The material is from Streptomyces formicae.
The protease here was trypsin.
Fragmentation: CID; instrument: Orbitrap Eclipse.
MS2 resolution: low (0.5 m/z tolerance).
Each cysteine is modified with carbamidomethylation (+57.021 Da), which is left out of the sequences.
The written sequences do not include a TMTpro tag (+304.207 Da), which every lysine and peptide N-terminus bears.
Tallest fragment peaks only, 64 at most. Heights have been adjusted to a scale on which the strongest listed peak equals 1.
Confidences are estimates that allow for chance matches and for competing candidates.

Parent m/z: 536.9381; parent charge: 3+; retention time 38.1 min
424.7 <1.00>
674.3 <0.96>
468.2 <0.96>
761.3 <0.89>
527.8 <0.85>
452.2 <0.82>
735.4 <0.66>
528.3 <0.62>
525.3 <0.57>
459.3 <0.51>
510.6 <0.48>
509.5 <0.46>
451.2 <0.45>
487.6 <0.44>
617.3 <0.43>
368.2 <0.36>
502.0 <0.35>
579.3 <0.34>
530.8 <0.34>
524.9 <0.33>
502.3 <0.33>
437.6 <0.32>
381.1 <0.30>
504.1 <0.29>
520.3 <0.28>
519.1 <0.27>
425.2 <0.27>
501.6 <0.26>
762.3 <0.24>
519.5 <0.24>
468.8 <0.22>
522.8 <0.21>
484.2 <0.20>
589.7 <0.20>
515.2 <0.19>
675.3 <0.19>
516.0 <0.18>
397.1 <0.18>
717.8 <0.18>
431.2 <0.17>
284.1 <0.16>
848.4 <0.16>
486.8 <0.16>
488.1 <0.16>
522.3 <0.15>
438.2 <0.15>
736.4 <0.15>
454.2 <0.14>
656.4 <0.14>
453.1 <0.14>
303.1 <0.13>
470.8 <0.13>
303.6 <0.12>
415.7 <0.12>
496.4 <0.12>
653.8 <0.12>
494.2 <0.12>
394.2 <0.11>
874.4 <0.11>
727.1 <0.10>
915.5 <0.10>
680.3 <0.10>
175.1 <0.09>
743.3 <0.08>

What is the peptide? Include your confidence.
{"M[Oxidation]PGELSGGEQQR": "almost certain, 99%"}

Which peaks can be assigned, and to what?
y1 at 175.1 | y2 at 303.1 | y7^2+ at 381.1 | y3 at 431.2 | y8^2+ at 437.6 | b1 at 452.2 | b1 13C at 453.1 | b6-18^2+ at 459.3 | b6^2+ at 468.2 | y9^2+ at 502.3 | b8^2+ at 525.3 | y10^2+ at 530.8 | y11^2+ at 579.3 | b9^2+ at 589.7 | y5 at 617.3 | b10^2+ at 653.8 | y6 at 674.3 | y6 13C at 675.3 | b11^2+ at 717.8 | b4 at 735.4 | b4 13C at 736.4 | y7 at 761.3 | y7 13C at 762.3 | b5 at 848.4 | y8 at 874.4